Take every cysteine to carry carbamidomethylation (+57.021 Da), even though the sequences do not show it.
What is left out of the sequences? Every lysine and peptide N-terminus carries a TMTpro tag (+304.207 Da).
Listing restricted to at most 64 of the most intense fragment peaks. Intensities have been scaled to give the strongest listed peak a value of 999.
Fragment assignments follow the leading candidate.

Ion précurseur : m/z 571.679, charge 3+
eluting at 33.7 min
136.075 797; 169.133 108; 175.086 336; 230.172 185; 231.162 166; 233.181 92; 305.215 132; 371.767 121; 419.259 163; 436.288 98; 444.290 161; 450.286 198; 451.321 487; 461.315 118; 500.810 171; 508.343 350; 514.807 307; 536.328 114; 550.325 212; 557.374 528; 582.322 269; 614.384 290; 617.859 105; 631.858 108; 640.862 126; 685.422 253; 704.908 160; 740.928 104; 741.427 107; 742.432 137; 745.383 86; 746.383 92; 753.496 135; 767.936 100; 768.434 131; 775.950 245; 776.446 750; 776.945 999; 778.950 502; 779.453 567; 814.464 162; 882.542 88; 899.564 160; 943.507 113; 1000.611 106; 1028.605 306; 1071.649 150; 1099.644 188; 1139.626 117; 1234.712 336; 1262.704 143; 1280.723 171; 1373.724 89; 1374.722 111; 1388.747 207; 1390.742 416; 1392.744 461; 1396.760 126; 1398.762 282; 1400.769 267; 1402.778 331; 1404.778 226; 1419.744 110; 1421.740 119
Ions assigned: y_1+ +K = 451.321, y_2+ +Y = 614.384, y_3+ +A = 685.422, y_4+ +E = 814.464, y_5+ +E = 943.507, y_7+ +PV = 1139.626, b_1+ +R = 461.315, b_1++ = 231.162, b_5+ = 899.564, b_5++ = 450.286, b_6+ +E = 1028.605, b_6++ = 514.807, b_7+ +A = 1099.644, b_7++ = 550.325, b_8+ +Y = 1262.704, b_8++ = 631.858, y_8-H2O+ = 1234.712, y_8-H2O++ = 617.859, b_2-NH3+ = 557.374, b_4-NH3+ = 753.496, b_5-NH3+ = 882.542, a_6+ = 1000.611, a_7+ = 1071.649, imm. Y = 136.075, whole tag = 305.215
Top hit: RLPVEEAYK
Conf.: 99%
Alternatives: -
Mods: only the fixed ones; Bond coverage: 7 of 8; Observed mass: 1712.015 Da; Specificity: one end was not made by the enzyme; Order not shown by the fragments: P3-V4

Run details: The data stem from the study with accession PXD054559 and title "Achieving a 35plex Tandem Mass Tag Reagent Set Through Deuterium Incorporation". Organism of origin: Homo sapiens. Sample details: material: cells. The proteins underwent trypsin digestion. Note that fragmentation was by HCD.